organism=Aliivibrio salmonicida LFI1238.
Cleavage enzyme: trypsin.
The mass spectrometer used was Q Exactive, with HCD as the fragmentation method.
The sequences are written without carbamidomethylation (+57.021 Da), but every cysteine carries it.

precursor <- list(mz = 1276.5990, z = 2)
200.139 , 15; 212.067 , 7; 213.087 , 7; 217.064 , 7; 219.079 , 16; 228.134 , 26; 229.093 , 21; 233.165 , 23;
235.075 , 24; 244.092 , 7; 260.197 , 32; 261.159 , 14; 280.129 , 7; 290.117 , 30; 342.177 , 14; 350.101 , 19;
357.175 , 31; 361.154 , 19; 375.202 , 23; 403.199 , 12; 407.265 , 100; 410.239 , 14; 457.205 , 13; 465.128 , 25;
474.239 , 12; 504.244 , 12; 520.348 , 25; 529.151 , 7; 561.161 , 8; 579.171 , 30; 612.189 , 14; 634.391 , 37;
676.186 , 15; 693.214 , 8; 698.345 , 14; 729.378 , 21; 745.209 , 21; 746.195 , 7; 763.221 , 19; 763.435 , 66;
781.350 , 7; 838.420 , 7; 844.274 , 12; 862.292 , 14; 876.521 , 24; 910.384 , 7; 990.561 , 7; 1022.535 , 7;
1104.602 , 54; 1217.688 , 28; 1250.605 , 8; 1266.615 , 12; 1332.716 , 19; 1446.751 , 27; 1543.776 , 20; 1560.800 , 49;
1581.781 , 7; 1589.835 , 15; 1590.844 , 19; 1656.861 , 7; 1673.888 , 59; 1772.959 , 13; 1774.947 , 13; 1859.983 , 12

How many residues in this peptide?
The peptide has 22 residues.

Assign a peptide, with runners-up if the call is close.
- M[Oxidation]SDDNNSVLNNDINNIENIFIK (near certain, 99%)

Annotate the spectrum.
260.197 (y2); 407.265 (y3); 520.348 (y4); 634.391 (y5); 763.435 (y6); 876.521 (y7); 990.561 (y8); 1104.602 (y9); 1217.688 (y10); 1332.716 (y11); 1446.751 (y12); 1560.800 (y13); 1673.888 (y14); 1772.959 (y15); 1859.983 (y16); 235.075 (b2); 350.101 (b3); 465.128 (b4); 579.171 (b5); 693.214 (b6); 1543.776 (y13-NH3); 1656.861 (y14-NH3); 217.064 (b2-H2O); 561.161 (b5-H2O); 676.186 (b6-NH3); 763.221 (b7-NH3); 862.292 (b8-NH3); 200.139 (int(LN-CO)); 228.134 (int(LN)); 229.093 (int(NN)); 233.165 (int(IF-CO)); 244.092 (int(EN)); 261.159 (int(IF)); 342.177 (int(LNN)); 357.175 (int(NIE)); 375.202 (int(NIF)); 457.205 (int(LNND)); 504.244 (int(ENIF))

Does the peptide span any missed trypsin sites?
Missed cleavages: none.

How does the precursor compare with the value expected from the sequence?
The computed m/z is 1276.6003; the error is therefore -1.0 ppm.

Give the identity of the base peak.
m/z 407.265: y3, the last 3 residues (FIK), charge 1+.

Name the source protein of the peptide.
Exported protein, putative phage protein (VSAL_I1922, B6EGM7), residues 79 to 100.